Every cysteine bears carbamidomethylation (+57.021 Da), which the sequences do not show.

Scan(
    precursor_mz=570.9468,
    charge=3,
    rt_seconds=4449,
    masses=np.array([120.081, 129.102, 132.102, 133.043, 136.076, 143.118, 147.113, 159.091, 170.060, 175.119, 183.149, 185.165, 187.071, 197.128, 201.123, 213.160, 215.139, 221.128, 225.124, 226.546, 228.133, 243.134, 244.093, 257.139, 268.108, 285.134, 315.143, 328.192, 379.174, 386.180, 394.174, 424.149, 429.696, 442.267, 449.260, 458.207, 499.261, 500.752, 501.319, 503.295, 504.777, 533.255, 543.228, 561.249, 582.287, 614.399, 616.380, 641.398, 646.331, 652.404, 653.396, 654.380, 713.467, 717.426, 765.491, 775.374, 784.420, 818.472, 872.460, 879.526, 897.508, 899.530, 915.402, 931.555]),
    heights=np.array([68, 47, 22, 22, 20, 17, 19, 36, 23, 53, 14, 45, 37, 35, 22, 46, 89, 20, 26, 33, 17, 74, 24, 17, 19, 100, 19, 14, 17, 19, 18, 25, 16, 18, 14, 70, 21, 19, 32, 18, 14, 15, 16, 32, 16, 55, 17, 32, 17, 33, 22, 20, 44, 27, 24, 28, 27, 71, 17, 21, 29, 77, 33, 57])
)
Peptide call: RNDLFEPFM[Oxidation]ELQR (confidence 90%)
PTMs: oxidation on M9; Mass error: -0.6 ppm; Backbone bonds with an ion: 5 of 12; Source protein: Molecular chaperone (Small heat shock protein) (Ferpe_0340, H9UAD8); Position in protein: 5-17; Residues whose order the peaks leave open: R1-D3, P7-Q12
Matched peaks:
ion	m/z
immonium F	120.081
y1+	175.119
b6+	775.374
b4+	499.261
b3+	386.180
y7-CH4SO+	872.460
b5+	646.331
y8++	533.255

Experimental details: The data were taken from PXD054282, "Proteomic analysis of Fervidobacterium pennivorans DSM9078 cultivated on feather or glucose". In terms of species, the sample is from Fervidobacterium pennivorans DSM 9078. Conditions of this sample: strain: DSM 9078; genome: CP003260. Proteolysis: trypsin. These spectra were measured on Orbitrap Exploris 480.